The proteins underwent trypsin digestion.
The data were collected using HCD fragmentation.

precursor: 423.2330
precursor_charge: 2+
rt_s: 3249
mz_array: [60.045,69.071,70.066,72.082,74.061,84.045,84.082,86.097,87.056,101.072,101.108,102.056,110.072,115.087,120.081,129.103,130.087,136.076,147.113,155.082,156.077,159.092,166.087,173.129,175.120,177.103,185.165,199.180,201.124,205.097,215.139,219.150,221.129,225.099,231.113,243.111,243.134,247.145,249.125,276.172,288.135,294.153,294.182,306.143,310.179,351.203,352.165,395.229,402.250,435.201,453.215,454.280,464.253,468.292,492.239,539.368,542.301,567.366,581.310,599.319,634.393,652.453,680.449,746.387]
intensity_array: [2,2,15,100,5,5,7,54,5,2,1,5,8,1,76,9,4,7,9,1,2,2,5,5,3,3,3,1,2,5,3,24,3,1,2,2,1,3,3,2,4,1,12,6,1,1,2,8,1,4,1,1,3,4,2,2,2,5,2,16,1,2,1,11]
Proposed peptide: VFGFTFK, probability 99%
Modifications: none | Chemical formula: C44H60N8O9 | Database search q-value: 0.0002 | Precursor neutral mass: 844.451 Da | Residues the ladder does not order: none
Fragment assignments: 72.082 is immonium V, 74.061 is immonium T, 84.082 is immonium K-NH3, 101.108 is immonium K, 120.081 is immonium F, 129.103 is y1-H2O, 130.087 is y1-NH3, 147.113 is y1, 177.103 is internal FG-CO, 205.097 is internal FG, 219.150 is a2, 221.129 is internal FT-CO, 231.113 is internal FT-H2O, 247.145 is b2, 249.125 is internal FT, 276.172 is a3, 288.135 is internal GFT-H2O, 294.182 is y2, 306.143 is internal GFT, 352.165 is internal FGF, 395.229 is y3, 453.215 is internal FGFT, 542.301 is y4, 581.310 is y5-H2O, 599.319 is y5, 746.387 is y6